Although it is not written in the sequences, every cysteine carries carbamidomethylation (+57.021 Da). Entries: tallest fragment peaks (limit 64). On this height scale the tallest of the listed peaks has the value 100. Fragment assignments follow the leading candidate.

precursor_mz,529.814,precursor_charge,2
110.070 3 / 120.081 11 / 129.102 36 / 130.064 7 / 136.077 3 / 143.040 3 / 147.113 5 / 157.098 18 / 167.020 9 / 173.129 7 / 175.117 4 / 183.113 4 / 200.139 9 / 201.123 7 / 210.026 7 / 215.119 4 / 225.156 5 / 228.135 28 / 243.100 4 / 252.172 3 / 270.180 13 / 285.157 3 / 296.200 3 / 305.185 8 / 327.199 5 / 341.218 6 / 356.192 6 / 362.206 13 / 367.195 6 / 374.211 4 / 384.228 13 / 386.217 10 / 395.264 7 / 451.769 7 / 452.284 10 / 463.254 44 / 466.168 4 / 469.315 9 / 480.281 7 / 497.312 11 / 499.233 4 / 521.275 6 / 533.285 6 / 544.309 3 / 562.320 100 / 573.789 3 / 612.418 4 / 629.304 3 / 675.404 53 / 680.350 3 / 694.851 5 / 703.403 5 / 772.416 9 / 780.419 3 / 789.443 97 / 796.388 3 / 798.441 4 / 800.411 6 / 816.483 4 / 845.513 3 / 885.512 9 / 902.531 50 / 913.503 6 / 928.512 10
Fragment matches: {"147.113": "y(1)", "305.185": "y(3)", "362.206": "y(4)", "463.254": "y(5)", "562.320": "y(6)", "675.404": "y(7)", "789.443": "y(8)", "902.531": "y(9)", "451.769": "y(9)++", "157.098": "b(2)", "270.180": "b(3)", "384.228": "b(4)", "497.312": "b(5)", "200.139": "y(2)-H2O", "201.123": "y(2)-NH3", "544.309": "y(6)-H2O", "772.416": "y(8)-NH3", "386.217": "y(8)-H2O++", "885.512": "y(9)-NH3", "252.172": "b(3)-H2O", "367.195": "b(4)-NH3", "480.281": "b(5)-NH3", "129.102": "a(2)", "469.315": "a(5)", "228.135": "int IN", "341.218": "int INI"}
Putative peptide: GVINIVTGSAK (prob. 0.99)
Mods: none
Formula: C46H83N13O15
Monoisotopic mass: 1057.6132 Da
Bond coverage: 8 of 10
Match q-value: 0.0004
Measured neutral mass: 1057.613 Da

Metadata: Taxonomy: Bacillus thuringiensis. Peptides were produced with trypsin as the protease. Measured on TripleTOF 6600.